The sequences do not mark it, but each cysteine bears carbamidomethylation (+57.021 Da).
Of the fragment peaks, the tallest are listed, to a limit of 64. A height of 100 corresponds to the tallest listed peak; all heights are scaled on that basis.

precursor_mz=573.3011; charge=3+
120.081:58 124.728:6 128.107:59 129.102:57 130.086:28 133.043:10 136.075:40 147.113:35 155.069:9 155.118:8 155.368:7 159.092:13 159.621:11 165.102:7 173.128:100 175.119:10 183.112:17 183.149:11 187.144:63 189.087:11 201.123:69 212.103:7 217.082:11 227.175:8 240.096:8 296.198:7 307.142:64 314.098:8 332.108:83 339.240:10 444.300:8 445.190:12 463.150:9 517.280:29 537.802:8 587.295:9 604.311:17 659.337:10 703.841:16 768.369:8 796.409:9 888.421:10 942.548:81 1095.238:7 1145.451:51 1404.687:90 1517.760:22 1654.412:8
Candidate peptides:
1. VTISEDMPLKSPICK (prob. 0.99)
Calculated monoisotopic mass: 1716.8790 Da | Cleavages seen: 8 of 14 | Source protein: Protocadherin Fat 2 (FAT2, Q9NYQ8) | Protein positions: 155-169 | Order not fixed by the main ion series: V1-T2, E5-M7, P8-K10, P12-I13
Assignments: y1-H2O = 129.102, y1-NH3 = 130.086, immonium C(cam) = 133.043, y1 = 147.113, a2 = 173.128, b2-H2O = 183.112, SE-CO internal = 189.087, b2 = 201.123, SE internal = 217.082, b3-H2O = 296.198, y2 = 307.142, SED-H2O internal = 314.098, SED internal = 332.108, PLK internal = 339.240, ISED internal = 445.190, SEDM internal = 463.150, y4 = 517.280, y5 = 604.311, y11++ = 659.337, y8 = 942.548, y12 = 1404.687, y13 = 1517.760

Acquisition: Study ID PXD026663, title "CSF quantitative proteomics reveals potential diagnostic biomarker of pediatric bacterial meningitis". Organism(s): Homo sapiens. CSF 50 ul, RapigestSF denaturation, DTT reduction, IAM alkylation, overnight trypsin digestion, desalting; nanoLC (EASY-nLC 1000) Q Exactive Plus, 120 min gradient, DDA HCD. Experimental condition: material: cerebrospinal fluid. Digestion protease: trypsin. Fragment m/z values are singly charged equivalents where a charge could be assigned, and as recorded otherwise.